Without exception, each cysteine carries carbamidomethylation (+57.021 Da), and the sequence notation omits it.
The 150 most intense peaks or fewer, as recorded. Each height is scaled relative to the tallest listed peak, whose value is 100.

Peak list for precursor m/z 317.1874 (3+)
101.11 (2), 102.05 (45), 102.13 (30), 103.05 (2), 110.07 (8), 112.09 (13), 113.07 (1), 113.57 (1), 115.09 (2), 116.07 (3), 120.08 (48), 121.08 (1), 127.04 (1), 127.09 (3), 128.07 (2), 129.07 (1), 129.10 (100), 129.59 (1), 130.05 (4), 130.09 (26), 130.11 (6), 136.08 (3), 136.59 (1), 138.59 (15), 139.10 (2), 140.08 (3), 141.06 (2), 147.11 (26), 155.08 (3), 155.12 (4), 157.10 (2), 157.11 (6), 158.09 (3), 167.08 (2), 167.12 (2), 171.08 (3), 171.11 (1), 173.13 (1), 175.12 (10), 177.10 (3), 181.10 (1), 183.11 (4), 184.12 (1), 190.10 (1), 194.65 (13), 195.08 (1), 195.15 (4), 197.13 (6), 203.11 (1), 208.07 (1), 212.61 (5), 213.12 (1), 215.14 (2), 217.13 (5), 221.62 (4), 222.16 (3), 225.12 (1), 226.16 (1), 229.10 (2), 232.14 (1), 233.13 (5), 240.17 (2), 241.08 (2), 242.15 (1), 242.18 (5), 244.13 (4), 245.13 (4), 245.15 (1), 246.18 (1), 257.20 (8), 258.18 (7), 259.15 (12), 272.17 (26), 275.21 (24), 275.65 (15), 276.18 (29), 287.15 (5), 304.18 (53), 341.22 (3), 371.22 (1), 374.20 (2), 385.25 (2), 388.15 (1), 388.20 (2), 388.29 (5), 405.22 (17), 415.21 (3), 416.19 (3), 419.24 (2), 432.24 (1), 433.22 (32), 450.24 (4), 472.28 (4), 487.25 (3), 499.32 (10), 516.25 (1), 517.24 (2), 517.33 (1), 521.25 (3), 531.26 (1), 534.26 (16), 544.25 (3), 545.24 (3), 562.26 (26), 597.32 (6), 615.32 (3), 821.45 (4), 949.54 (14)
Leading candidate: RFEEIKK [high, 99%]
Formula: C43H72N12O12; Calculated mass: 948.5393 Da; Mass error: +1.2 ppm; Bond coverage: 5 of 6; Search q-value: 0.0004; Observed mass: 948.540 Da; Order not shown by the fragments: R1-F2
Ions assigned: 101.11 immonium K, 102.05 immonium E, 112.09 immonium R-17, 120.08 immonium F, 121.08 immonium F+i, 129.10 y1-18, 129.59 y2-17^2, 130.09 y1-17, 147.11 y1, 194.65 y3^2, 195.15 y3^2+i, 242.18 int(IK), 257.20 y2-18, 258.18 y2-17, 275.21 y2, 276.18 a2, 287.15 b2-17, 304.18 b2, 371.22 int(EIK), 388.29 y3, 405.22 a3, 415.21 b3-18, 416.19 b3-17, 433.22 b3, 499.32 y4-18, 517.33 y4, 534.26 a4, 544.25 b4-18, 562.26 b4, 949.54 p

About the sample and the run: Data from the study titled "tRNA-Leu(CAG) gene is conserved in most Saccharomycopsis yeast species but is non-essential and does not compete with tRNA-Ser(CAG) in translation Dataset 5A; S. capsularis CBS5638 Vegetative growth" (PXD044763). Sample source (organism): Saccharomycopsis capsularis. Sample details: strain: CBS5638; material: cells; time: 3 days (vegetative growth); medium: YPD agar. Proteins were digested with trypsin. Instrument for these spectra: Q Exactive. The peak lists were processed by MaxQuant, which moves fragments of known charge to their 1+ m/z.